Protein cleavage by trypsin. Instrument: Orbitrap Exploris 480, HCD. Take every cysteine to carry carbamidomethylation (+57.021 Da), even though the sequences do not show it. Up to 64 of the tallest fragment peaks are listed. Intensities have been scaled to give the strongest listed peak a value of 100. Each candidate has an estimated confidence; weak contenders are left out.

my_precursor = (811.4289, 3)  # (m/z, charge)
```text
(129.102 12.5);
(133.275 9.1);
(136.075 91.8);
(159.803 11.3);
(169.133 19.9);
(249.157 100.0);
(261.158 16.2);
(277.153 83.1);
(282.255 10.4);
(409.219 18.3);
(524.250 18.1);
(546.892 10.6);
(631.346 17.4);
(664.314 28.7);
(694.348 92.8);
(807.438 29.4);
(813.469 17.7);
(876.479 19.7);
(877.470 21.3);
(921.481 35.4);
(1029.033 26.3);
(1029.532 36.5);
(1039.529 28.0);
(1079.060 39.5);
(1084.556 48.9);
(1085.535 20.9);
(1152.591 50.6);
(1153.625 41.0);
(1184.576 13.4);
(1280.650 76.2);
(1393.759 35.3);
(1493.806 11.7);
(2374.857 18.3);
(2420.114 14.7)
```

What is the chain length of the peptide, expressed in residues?
Residue count: 21.

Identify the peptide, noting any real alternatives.
IYVAQNNHVLPVYNLGLDAYR [99%]

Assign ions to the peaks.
[(409.219, "y3"), (524.250, "y4"), (694.348, "y6"), (807.438, "y7"), (921.481, "y8"), (1084.556, "y9"), (1280.650, "y11"), (1393.759, "y12"), (1029.033, "y18++"), (277.153, "b2"), (1039.529, "b9"), (1493.806, "b13-H2O"), (249.157, "a2"), (136.075, "imm. Y"), (1029.532, "y18++ M+1")]

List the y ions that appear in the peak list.
y3, y4, y6, y7, y8, y9, y11, y12 and y18.

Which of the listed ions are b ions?
b2 and b9.

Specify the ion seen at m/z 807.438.
The ion y7 gives the peak at m/z 807.438; it corresponds to the last 7 residues (LGLDAYR), charge 1+.